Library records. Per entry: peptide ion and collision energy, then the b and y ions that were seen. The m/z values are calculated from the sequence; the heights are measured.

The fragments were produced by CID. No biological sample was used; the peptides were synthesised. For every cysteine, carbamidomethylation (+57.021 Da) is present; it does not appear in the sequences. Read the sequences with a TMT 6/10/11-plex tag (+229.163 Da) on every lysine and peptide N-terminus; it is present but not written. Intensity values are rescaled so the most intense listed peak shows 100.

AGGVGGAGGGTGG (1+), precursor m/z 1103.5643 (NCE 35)
358.229	15	b2
405.173	3	y6
415.250	29	b3
476.210	1	y7
514.319	65	b4
533.231	4	y8
571.340	53	b5
590.253	6	y9
628.362	61	b6
689.321	3	y10
699.399	80	b7
746.343	3	y11
756.420	57	b8
803.364	22	y12
813.442	58	b9
870.463	67	b10
971.511	100	b11
1028.532	50	b12

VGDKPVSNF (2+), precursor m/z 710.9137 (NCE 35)
329.239	7	b1
386.260	3	b2
429.776	14	b4^2
478.302	5	b5^2
501.287	100	b3
518.287	1	y7^2
527.837	21	b6^2
563.282	6	y5
571.353	12	b7^2
628.374	27	b8^2
858.545	9	b4
920.540	82	y6
1035.567	2	y7
1054.666	2	b6
1092.589	15	y8

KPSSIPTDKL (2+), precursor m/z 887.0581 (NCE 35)
486.318	2	b5^2
489.360	66	y2
585.368	1	b7^2
587.428	78	b1
604.387	4	y3
642.882	13	b8^2
705.434	1	y4
771.513	3	b3
802.487	64	y5
821.511	23	b9^2
858.545	11	b4
915.571	5	y6
971.629	33	b5
1002.603	5	y7
1089.635	2	y8
1169.729	4	b7
1186.688	100	y9
1284.756	57	b8

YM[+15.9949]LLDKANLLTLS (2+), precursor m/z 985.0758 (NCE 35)
393.234	5	b1
540.269	3	b2
619.865	4	b6^2
653.353	5	b3
655.383	7	b7^2
712.405	24	b8^2
715.445	1	y11^2
766.437	7	b4
768.947	71	b9^2
825.489	100	b10^2
876.013	99	b11^2
881.464	37	b5
932.555	36	b12^2
1088.688	42	y8
1203.715	9	y9
1238.722	3	b6
1309.759	3	b7
1316.799	5	y10
1423.802	2	b8
1429.883	4	y11
1536.886	1	b9
1576.918	2	y12
1751.018	1	b11

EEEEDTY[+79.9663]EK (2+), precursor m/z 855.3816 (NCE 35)
359.213	26	b1
376.276	100	y1
425.201	5	y4^2
482.715	4	y5^2
488.255	37	b2
505.318	13	y2
547.236	3	y6^2
611.758	3	y7^2
617.298	53	b3
676.279	6	y8^2
746.341	71	b4
748.348	38	y3
849.396	26	y4
861.368	61	b5
962.415	13	b6
964.423	48	y5
1093.465	12	y6
1205.445	26	b7
1222.508	8	y7
1334.487	51	b8
1351.550	9	y8

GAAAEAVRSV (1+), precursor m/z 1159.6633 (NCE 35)
358.229	11	b2
361.219	2	y3
429.266	24	b3
460.288	2	y4
500.303	29	b4
531.325	41	y5
629.346	83	b5
660.367	3	y6
700.383	100	b6
731.405	5	y7
799.451	86	b7
802.442	8	y8
873.479	7	y9
955.552	61	b8
1042.584	20	b9

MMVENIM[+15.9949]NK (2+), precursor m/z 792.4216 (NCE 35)
361.211	50	b1
492.251	100	b2
591.320	100	b3
720.362	100	b4
834.405	50	b5
864.481	50	y5
947.489	100	b6
993.524	50	y6

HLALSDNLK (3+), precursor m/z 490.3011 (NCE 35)
240.660	2	b2^2
276.179	10	b3^2
302.205	3	y3^2
332.721	22	b4^2
359.718	2	y4^2
367.229	16	b1
376.276	100	y1
403.234	5	y5^2
433.750	38	b6^2
459.777	6	y6^2
480.313	5	b2
547.314	95	b8^2
551.350	25	b3
603.403	13	y3
664.434	17	b4
718.430	6	y4
751.466	3	b5
805.462	5	y5
866.493	3	b6
980.536	1	b7

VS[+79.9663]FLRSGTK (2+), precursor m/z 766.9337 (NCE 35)
329.239	61	b1
376.276	59	y1
445.785	4	y6^2
456.749	2	b5^2
477.323	20	y2
496.237	14	b2
500.265	2	b6^2
519.319	22	y7^2
534.345	48	y3
579.299	8	b8^2
602.818	24	y8^2
621.377	98	y4
643.305	11	b3
756.389	18	b4
777.478	38	y5
890.562	32	y6
912.491	50	b5
999.523	7	b6
1037.630	100	y7
1056.544	5	b7
1157.592	6	b8
1204.629	18	y8